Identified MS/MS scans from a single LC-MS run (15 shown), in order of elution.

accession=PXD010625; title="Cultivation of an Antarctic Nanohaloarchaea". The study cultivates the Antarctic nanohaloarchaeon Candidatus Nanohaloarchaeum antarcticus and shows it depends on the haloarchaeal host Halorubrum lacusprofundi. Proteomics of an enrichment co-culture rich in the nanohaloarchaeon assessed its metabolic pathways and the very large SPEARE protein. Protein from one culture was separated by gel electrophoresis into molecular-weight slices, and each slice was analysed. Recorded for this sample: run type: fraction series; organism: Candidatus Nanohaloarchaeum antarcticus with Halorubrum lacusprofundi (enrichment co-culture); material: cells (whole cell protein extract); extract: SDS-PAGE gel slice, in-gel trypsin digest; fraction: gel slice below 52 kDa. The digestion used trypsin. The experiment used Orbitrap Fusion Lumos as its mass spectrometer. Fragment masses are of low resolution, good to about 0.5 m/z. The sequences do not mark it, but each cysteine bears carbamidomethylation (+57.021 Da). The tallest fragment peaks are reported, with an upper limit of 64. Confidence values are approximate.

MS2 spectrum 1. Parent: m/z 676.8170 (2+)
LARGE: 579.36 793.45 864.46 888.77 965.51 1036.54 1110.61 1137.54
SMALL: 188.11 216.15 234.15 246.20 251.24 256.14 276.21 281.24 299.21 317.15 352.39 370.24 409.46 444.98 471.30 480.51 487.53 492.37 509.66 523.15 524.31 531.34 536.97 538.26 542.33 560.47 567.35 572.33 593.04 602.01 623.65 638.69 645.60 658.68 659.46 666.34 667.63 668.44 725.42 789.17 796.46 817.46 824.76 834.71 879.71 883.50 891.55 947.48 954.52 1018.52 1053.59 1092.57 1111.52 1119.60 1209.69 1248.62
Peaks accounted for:
m/z 965.51: y9
m/z 1036.54: y10
m/z 1137.54: y11
m/z 864.46: y8
m/z 793.45: y7
m/z 579.36: y5
m/z 560.47: y11-H2O++ or b6
m/z 216.15: b2
m/z 299.21: b3-H2O
m/z 370.24: b4-H2O
m/z 1119.60: y11-H2O
m/z 188.11: a2
m/z 1018.52: y10-H2O
m/z 276.21: y2
m/z 492.37: y4
m/z 471.30: b5-H2O
m/z 947.48: y9-H2O
m/z 542.33: b6-H2O
m/z 317.15: b3
Candidate sequences:
  NTTATADVSSETR 99%
Elemental formula: C52H89N17O25

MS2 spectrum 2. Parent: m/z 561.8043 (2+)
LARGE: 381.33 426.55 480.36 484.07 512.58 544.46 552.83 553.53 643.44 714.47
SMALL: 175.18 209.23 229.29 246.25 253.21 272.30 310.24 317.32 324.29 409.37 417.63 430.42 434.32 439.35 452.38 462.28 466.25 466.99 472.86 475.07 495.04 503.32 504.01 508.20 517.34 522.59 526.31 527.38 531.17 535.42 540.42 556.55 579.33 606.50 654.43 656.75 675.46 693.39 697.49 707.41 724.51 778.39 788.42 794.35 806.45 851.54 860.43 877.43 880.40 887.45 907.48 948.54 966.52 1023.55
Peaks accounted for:
m/z 714.47: y7
m/z 643.44: y6
m/z 426.55: y8++
m/z 512.58: y10++
m/z 544.46: y5
m/z 480.36: b5
m/z 484.07: y9++
m/z 381.33: a4
m/z 552.83: parent-H2O++
m/z 409.37: b4
m/z 851.54: y8
m/z 579.33: b6
m/z 806.45: b8
m/z 1023.55: y10
m/z 877.43: b9
m/z 693.39: b7
m/z 317.32: y3
m/z 430.42: y4
m/z 966.52: y9
m/z 175.18: y1
m/z 462.28: b5-H2O
m/z 527.38: y5-NH3
m/z 788.42: b8-H2O
m/z 246.25: y2
m/z 860.43: b9-NH3
m/z 697.49: y7-NH3
m/z 675.46: b7-H2O
Candidate sequences:
  VGDHAVNIAAR 99%
Elemental formula: C47H79N17O15

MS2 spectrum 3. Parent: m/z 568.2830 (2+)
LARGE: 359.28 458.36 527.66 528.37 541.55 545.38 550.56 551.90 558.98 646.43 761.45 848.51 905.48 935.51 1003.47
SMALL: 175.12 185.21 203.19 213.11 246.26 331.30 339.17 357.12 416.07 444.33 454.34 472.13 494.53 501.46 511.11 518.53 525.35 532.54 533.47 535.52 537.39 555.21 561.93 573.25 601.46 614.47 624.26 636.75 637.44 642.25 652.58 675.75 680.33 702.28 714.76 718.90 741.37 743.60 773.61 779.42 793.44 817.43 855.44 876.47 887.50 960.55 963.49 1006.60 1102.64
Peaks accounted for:
m/z 905.48: y9
m/z 558.98: parent-H2O++
m/z 646.43: y6
m/z 545.38: y5
m/z 761.45: y7
m/z 848.51: y8
m/z 359.28: y3
m/z 458.36: y4
m/z 528.37: y5-NH3
m/z 573.25: b6-H2O
m/z 246.26: y2
m/z 175.12: y1
m/z 213.11: b2-H2O
m/z 472.13: b5-H2O
m/z 203.19: a2
m/z 887.50: y9-H2O
m/z 357.12: b4-H2O
m/z 1006.60: y10
Candidate sequences:
  ETGSDTSVIAR 99%
Elemental formula: C45H78N14O20

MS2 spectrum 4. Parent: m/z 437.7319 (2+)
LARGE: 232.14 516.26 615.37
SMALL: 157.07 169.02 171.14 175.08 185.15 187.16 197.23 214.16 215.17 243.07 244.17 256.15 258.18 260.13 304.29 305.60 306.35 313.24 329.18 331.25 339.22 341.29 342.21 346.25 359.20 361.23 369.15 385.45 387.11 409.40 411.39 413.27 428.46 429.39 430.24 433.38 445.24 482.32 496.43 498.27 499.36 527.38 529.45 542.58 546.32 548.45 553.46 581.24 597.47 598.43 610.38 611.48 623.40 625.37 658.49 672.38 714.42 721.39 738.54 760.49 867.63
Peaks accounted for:
m/z 615.37: y6
m/z 516.26: y5
m/z 232.14: a2
m/z 260.13: b2
m/z 445.24: y4
m/z 714.42: y7
m/z 346.25: y3
m/z 359.20: b3
m/z 430.24: b4
m/z 598.43: y6-NH3
m/z 331.25: a3
m/z 329.18: y3-NH3
m/z 157.07: y1-H2O
m/z 175.08: y1
Candidate sequences:
  CVVAVGNR 99%
Elemental formula: C35H63N13O11S

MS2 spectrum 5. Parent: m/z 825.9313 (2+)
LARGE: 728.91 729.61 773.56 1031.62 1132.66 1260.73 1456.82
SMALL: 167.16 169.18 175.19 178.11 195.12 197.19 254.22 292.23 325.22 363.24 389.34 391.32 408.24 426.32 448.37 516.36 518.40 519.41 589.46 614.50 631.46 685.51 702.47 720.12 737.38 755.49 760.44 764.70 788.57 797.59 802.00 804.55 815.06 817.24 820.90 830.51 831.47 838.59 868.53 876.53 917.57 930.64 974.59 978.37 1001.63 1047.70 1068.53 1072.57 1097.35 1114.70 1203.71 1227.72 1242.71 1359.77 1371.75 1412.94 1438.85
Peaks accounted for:
m/z 1456.82: y15
m/z 1260.73: y13
m/z 1132.66: y11
m/z 1031.62: y10
m/z 728.91: y15++
m/z 195.12: b2
m/z 1359.77: y14
m/z 1203.71: y12
m/z 720.12: y15-H2O++
m/z 974.59: y9
m/z 1438.85: y15-H2O
m/z 589.46: y5
m/z 830.51: y7
m/z 917.57: y8
m/z 178.11: b2-NH3
m/z 702.47: y6
m/z 519.41: b6
m/z 391.32: b4
m/z 1242.71: y13-H2O
m/z 167.16: a2
m/z 685.51: y6-NH3
m/z 1114.70: y11-H2O
m/z 518.40: y4
m/z 389.34: y3
m/z 831.47: y7 iso1
m/z 363.24: a4
m/z 292.23: b3
m/z 448.37: b5
m/z 516.36: y10++
m/z 175.19: y1
Candidate sequences:
  GHPVGATGGSQIAELTR 99%
Elemental formula: C69H115N23O24

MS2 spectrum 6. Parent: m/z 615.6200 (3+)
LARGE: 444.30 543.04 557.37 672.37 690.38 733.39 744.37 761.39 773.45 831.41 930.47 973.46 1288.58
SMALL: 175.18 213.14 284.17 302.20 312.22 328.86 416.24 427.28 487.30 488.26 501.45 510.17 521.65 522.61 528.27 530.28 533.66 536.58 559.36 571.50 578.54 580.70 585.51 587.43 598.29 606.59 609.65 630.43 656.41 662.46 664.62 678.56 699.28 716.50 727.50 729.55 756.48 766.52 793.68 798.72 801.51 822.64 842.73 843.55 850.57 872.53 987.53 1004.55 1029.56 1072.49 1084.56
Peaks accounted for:
m/z 761.39: b7
m/z 973.46: b9
m/z 773.45: y7
m/z 444.30: y4
m/z 672.37: y6
m/z 557.37: y5
m/z 744.37: b7-NH3
m/z 543.04: y10++
m/z 690.38: b6
m/z 1288.58: b12
m/z 733.39: a7
m/z 987.53: y9
m/z 872.53: y8
m/z 1072.49: b10
m/z 1084.56: y10
m/z 587.43: b11++
m/z 609.65: parent-H2O+++
m/z 487.30: b9++
m/z 175.18: y1
m/z 756.48: y7-NH3
m/z 427.28: y4-NH3
m/z 664.62: y13++
Candidate sequences:
  MDRDTAAPDVTDLPGDR 99%
Elemental formula: C74H121N23O30S

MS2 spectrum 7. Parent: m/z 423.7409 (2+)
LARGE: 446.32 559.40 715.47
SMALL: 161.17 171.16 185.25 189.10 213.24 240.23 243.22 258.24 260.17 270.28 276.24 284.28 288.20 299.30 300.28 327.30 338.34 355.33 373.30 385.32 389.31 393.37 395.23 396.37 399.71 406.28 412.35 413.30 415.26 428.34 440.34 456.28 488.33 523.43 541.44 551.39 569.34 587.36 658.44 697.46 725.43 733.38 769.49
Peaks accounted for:
m/z 715.47: y7
m/z 559.40: y5
m/z 446.32: y4
m/z 658.44: y6
m/z 189.10: b2
m/z 288.20: b3
m/z 276.24: y2
m/z 258.24: y2-H2O
m/z 389.31: y3
m/z 541.44: y5-H2O
m/z 440.34: b5-H2O
m/z 697.46: y7-H2O
m/z 270.28: b3-H2O
Candidate sequences:
  MGVIGLEK 99%
Elemental formula: C37H67N9O11S

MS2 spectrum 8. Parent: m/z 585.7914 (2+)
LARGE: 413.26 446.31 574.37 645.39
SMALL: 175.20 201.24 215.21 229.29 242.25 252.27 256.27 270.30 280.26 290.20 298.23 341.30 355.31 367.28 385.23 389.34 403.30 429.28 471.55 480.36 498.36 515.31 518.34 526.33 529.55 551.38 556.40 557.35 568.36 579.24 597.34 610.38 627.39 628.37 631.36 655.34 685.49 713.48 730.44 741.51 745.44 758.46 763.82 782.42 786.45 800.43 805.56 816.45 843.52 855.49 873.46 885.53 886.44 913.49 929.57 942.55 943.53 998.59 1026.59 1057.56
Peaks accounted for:
m/z 645.39: y6
m/z 413.26: b4
m/z 574.37: y5
m/z 446.31: y4
m/z 873.46: y8
m/z 758.46: y7
m/z 498.36: a5
m/z 526.33: b5
m/z 557.35: y5-NH3
m/z 298.23: b3
m/z 597.34: b6
m/z 290.20: y2
m/z 782.42: b8
m/z 385.23: a4
m/z 175.20: y1
m/z 280.26: b3-H2O
m/z 556.40: y5-H2O
m/z 628.37: y6-NH3
m/z 270.30: a3
Candidate sequences:
  (pyro)-QSVDIAQGVDR 99%
Elemental formula: C48H79N15O19

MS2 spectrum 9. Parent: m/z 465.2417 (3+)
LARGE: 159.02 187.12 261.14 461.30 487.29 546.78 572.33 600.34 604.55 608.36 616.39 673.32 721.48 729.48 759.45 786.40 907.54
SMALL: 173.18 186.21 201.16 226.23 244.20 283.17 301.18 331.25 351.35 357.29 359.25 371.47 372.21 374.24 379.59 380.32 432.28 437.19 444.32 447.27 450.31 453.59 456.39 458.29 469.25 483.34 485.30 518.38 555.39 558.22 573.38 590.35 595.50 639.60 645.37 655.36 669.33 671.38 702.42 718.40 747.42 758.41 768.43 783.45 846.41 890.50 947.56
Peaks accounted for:
m/z 608.36: y5
m/z 907.54: y7
m/z 461.30: y4
m/z 604.55: y10++
m/z 721.48: y6
m/z 673.32: b6
m/z 261.14: y2
m/z 487.29: b5
m/z 187.12: b2
m/z 786.40: b7
m/z 546.78: y9++
m/z 444.32: y4-NH3
m/z 374.24: y3
m/z 469.25: b5-H2O
m/z 518.38: y8++
m/z 595.50: y10-H2O++
m/z 458.29: b8-H2O++
m/z 244.20: y2-NH3 or b5++
m/z 590.35: y5-H2O
m/z 768.43: b7-H2O
m/z 890.50: y7-NH3
m/z 357.29: y3-NH3
m/z 758.41: a7
m/z 558.22: b10-H2O++
Candidate sequences:
  DADGKWLFSLNK 99%
Elemental formula: C64H96N16O19

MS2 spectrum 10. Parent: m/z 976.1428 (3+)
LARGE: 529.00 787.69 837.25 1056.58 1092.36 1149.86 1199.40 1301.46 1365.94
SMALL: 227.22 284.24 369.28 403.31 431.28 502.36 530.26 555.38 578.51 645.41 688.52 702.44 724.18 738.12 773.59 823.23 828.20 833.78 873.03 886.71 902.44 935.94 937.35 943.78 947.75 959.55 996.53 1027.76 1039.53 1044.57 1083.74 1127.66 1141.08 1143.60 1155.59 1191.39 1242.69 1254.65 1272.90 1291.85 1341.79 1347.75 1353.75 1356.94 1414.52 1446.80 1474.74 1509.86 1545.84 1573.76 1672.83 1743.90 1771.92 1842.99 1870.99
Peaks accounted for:
m/z 1056.58: y10
m/z 1301.46: y24++
m/z 1365.94: y25++
m/z 1149.86: y21++
m/z 787.69: b14++
m/z 1199.40: y22++
m/z 837.25: b15++
m/z 1092.36: y20++
m/z 529.00: y10++
m/z 1414.52: y26++
m/z 1272.90: y23++
m/z 1155.59: y11
m/z 738.12: b13++
m/z 886.71: b16++
m/z 773.59: y7
m/z 1356.94: y25-H2O++
m/z 1254.65: y12
m/z 833.78: y16++
m/z 1771.92: b16
m/z 1027.76: y19++
m/z 959.55: y9
m/z 1870.99: b17
m/z 1353.75: y13
m/z 1672.83: b15
m/z 1573.76: b14
m/z 1039.53: y10-NH3
m/z 502.36: a5
m/z 530.26: b5
m/z 702.44: y6
m/z 1474.74: b13
m/z 369.28: y3
m/z 902.44: y8
m/z 1509.86: y15
m/z 578.51: y11++
m/z 555.38: y5
m/z 935.94: b17++
m/z 947.75: y18++
Candidate sequences:
  VPEGFVDECLDRGVVVVPGEAFGEHGR 99%
Elemental formula: C128H196N36O41S

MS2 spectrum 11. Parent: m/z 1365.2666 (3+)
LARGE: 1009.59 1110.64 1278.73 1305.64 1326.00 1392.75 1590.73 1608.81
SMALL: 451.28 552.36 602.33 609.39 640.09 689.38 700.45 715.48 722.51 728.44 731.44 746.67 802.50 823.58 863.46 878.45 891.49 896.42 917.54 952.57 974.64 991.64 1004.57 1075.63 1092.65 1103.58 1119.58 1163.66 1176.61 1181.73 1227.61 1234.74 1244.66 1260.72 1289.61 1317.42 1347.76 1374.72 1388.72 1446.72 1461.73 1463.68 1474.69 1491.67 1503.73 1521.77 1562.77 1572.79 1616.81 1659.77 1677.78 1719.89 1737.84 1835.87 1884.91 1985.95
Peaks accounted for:
m/z 1278.73: y12
m/z 1009.59: y9
m/z 1392.75: y13
m/z 1110.64: y10
m/z 1608.81: y15
m/z 1590.73: b13
m/z 1305.64: b11
m/z 1491.67: b12
m/z 609.39: y5
m/z 823.58: y7
m/z 1737.84: y16
m/z 1119.58: b9
m/z 1521.77: y14
m/z 1181.73: y11
m/z 891.49: b7
m/z 1004.57: b8
m/z 1260.72: y12-H2O
m/z 1884.91: y17
m/z 722.51: y6
m/z 728.44: b6
m/z 640.09: y12++
m/z 952.57: y8
m/z 1985.95: y18
m/z 1659.77: b14-H2O
m/z 1677.78: b14
m/z 1374.72: y13-H2O
m/z 1463.68: a12
m/z 1719.89: y16-H2O
m/z 1474.69: b12-NH3
m/z 1503.73: y14-H2O
m/z 1176.61: b10
m/z 1572.79: b13-H2O
m/z 1234.74: b22-H2O++
m/z 451.28: y3
m/z 552.36: y4
m/z 700.45: a6
m/z 1163.66: y11-H2O
m/z 1835.87: b16
m/z 863.46: a7
m/z 991.64: y9-H2O
Candidate sequences:
  SDPYQHYIDGEWVSGTGSETFESENPATGETLGTFER 99%
Elemental formula: C178H253N45O67

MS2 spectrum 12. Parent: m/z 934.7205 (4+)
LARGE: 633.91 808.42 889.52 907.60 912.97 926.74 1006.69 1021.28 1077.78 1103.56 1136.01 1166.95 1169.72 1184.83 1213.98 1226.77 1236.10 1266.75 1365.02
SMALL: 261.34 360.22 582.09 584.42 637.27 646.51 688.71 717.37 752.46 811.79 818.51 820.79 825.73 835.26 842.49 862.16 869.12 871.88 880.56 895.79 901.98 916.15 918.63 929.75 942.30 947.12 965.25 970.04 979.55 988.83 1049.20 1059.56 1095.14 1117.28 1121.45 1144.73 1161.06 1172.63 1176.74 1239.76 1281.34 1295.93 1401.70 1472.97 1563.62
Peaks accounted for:
m/z 1136.01: b21++
m/z 1266.75: y11
m/z 907.60: y8
m/z 808.42: y7
m/z 1226.77: b23-H2O++
m/z 1021.28: b19++
m/z 1077.78: b20++
m/z 1184.83: b22++
m/z 1006.69: y9
m/z 889.52: b8
m/z 633.91: y11++
m/z 1169.72: y10
m/z 965.25: b18++
m/z 360.22: b3-NH3
m/z 871.88: b16++
Candidate sequences:
  DNFAALKEAAEETTNHGELLDVTPYVVGNSVYLR 90%
Elemental formula: C165H255N43O56

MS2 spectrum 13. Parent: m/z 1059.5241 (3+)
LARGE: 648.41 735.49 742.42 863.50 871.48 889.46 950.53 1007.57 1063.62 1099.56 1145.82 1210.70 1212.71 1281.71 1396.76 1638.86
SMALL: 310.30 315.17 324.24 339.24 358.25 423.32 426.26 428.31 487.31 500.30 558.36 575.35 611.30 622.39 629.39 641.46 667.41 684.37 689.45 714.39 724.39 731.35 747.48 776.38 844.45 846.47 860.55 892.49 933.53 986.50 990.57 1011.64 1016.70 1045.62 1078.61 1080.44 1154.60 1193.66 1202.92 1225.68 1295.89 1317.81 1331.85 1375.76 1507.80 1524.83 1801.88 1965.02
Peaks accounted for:
m/z 950.53: y8
m/z 648.41: y5
m/z 1063.62: y9
m/z 1210.70: y10
m/z 735.49: y6
m/z 889.46: b10
m/z 1396.76: y12
m/z 1281.71: y11
m/z 742.42: b9
m/z 1099.56: b12
m/z 863.50: y7
m/z 871.48: b10-H2O
m/z 1212.71: b13
m/z 1638.86: y14
m/z 1375.76: b14
m/z 846.47: y7-NH3
m/z 724.39: b9-H2O
m/z 1801.88: y15
m/z 423.32: y3
m/z 629.39: b8
m/z 892.49: y15-H2O++
m/z 1507.80: y13-NH3
m/z 1965.02: y16
m/z 611.30: b8-H2O
m/z 986.50: b11
m/z 310.30: y2
m/z 1524.83: y13
m/z 933.53: y8-NH3
m/z 714.39: a9
m/z 641.46: y11++
m/z 315.17: b4
m/z 1045.62: y9-H2O
m/z 1193.66: y10-NH3
m/z 500.30: b7
Candidate sequences:
  GGAEGGAELFPILYYNQDAFLSQSPQLYK 99%
Elemental formula: C147H214N34O45

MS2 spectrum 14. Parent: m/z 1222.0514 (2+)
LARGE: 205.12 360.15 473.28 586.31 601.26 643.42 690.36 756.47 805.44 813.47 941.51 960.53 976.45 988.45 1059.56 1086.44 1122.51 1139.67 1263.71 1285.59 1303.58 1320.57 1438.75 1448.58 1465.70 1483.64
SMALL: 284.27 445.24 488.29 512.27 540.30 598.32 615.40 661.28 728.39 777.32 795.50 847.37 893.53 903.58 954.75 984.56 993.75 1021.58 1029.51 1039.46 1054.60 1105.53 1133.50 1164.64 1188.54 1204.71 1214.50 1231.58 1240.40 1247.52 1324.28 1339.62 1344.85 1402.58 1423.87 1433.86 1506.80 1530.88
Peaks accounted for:
m/z 960.53: y9
m/z 1465.70: b13-H2O
m/z 1320.57: b12
m/z 1483.64: b13
m/z 473.28: b4-H2O
m/z 1303.58: b12-NH3
m/z 690.36: b6
m/z 805.44: b7
m/z 205.12: y2
m/z 601.26: b5-H2O or y6
m/z 777.32: a7
m/z 488.29: y5
Candidate sequences:
  VVYEQADDNDNGYPFDLLGLGE 90%
Elemental formula: C108H155N25O40

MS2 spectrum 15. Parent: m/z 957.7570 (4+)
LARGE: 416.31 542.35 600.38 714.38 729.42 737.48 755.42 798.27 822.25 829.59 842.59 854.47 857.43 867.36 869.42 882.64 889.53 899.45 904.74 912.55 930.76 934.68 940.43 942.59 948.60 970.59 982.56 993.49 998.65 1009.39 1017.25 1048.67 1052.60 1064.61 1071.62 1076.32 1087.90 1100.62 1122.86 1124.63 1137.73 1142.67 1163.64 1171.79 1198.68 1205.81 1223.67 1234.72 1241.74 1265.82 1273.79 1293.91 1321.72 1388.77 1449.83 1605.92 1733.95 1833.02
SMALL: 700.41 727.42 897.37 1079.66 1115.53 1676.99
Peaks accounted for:
m/z 1071.62: y10
m/z 1321.72: y12
m/z 1241.74: b14
m/z 1449.83: y13
m/z 729.42: y7
m/z 1142.67: b13
m/z 1733.95: y17
m/z 970.59: y9
m/z 1234.72: y11
m/z 842.59: y8
m/z 1833.02: y18
m/z 542.35: b7
m/z 416.31: y4
m/z 600.38: y6
m/z 1124.63: b13-H2O
m/z 998.65: b22++
m/z 940.43: b11-H2O
m/z 1605.92: y15
m/z 1223.67: b14-H2O
m/z 904.74: b20-H2O++
m/z 829.59: b10
m/z 714.38: b9
m/z 727.42: b16++
m/z 1676.99: y16
Candidate sequences:
  TGAAAAVATDELAVPDATSLGIVGAGVQSYTQLEAIAAVR 90%
Elemental formula: C166H275N45O58